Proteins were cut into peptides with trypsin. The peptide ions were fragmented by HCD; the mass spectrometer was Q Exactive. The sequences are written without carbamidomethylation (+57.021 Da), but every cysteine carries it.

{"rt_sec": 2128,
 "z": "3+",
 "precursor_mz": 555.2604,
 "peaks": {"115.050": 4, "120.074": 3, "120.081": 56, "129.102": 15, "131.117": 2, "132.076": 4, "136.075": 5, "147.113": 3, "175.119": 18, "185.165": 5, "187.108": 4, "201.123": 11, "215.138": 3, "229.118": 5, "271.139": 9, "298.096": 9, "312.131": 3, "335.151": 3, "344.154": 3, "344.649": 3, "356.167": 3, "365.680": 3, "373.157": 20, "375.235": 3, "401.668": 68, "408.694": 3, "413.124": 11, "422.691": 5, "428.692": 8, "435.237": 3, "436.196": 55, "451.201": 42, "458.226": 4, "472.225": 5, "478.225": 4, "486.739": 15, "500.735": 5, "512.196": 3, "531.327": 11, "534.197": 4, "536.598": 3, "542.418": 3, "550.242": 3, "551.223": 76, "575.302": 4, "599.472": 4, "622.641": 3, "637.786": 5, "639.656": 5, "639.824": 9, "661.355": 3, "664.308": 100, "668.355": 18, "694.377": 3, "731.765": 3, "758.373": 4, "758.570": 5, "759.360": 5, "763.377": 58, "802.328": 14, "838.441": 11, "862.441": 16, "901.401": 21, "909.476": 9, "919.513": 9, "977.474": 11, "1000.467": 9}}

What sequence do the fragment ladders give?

With m/z 555.2604 and charge 3+, the precursor has a neutral mass of 1662.759 Da.

Beginning at water plus a proton (19.018), read the y ions from the C-terminus:
y1 175.119: +156.101 = R
y2 335.151: +160.032 = C(+57.02)
y3 436.196: +101.045 = T
y4 551.223: +115.027 = D
y5 664.308: +113.085 = L/I
y6 763.377: +99.069 = V
y7 862.441: +99.064 = V
y8 977.474: +115.033 = D
Delta mass, final y ion to intact peptide (MH+): 686.29 = residues not identified by this step

b series (read from the N-terminus; start 1.007, a proton):
b? 550.242: +549.235 = residues not identified by this step
b? 802.328: +252.086 = possibly D + H
b? 901.401: +99.073 = V
b? 1000.467: +99.066 = V

b 550.242 plus y 977.474 differs from the neutral mass plus two protons by 137.06 = H

From these steps alone: [549.235 Da]HDVVLDTCR. Read L as L or I.

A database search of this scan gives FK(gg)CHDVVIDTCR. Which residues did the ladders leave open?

- FK(gg)C(cam): calculated 549.237, observed 549.235
Calculated mass 1662.761 Da; observed 1662.759 Da.

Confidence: 0.99
Assigned peaks: 120.08 imm. F, 175.12 y(1), 201.12 int ID-CO, 229.12 int ID, 298.10 int CH, 335.15 y(2), 344.15 b(4)²⁺, 401.67 b(5)²⁺, 413.12 int CHD, 436.20 y(3), 451.20 b(6)²⁺, 500.74 b(7)²⁺, 534.20 y(4)-NH3, 550.24 b(3), 551.22 y(4), 637.79 y(10)²⁺, 664.31 y(5), 763.38 y(6), 802.33 b(5), 862.44 y(7), 901.40 b(6), 977.47 y(8), 1000.47 b(7)